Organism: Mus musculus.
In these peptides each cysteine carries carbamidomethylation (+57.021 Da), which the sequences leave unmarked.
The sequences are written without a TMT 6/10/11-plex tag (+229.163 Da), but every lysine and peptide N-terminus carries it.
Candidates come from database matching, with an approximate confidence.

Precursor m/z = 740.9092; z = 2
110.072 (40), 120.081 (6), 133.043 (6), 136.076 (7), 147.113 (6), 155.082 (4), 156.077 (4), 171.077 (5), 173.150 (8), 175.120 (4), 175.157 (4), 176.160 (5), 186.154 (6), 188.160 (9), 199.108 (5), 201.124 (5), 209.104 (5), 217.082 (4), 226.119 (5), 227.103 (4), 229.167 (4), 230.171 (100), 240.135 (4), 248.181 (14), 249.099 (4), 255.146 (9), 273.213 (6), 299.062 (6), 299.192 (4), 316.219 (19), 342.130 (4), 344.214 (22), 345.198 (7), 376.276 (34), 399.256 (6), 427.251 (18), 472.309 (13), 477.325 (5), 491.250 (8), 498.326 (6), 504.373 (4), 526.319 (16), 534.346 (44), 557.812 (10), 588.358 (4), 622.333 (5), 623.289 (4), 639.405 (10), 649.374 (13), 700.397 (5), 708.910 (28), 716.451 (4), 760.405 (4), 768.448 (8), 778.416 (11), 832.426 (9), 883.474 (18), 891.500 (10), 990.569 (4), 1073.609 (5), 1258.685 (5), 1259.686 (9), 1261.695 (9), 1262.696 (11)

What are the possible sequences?
NM[Oxidation]VLQ[Deamidated]N[Deamidated]GTK
Assignment confidence: 99%

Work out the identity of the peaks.
* 376.276 = y1
* 477.325 = y2
* 534.346 = y3
* 649.374 = y4
* 778.416 = y5
* 891.500 = y6
* 990.569 = y7
* 344.214 = b1
* 491.250 = b2
* 760.405 = y5-H2O
* 1073.609 = y8-CH4SO
* 427.251 = b2-CH4SO
* 526.319 = b3-CH4SO
* 639.405 = b4-CH4SO
* 768.448 = b5-CH4SO
* 883.474 = b6-CH4SO
* 316.219 = a1
* 708.910 = parent-CH4SO 2+
* 230.171 = tag ion

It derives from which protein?
Lysosome membrane protein 2 (Scarb2, O35114), residues 40 to 48.

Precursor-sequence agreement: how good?
Referenced to the computed m/z of 740.9077, the error is +2.0 ppm.

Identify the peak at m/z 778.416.
The m/z 778.416 peak is y5, meaning the last 5 residues (QNGTK), charge 1+.

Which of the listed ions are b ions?
b1 and b2.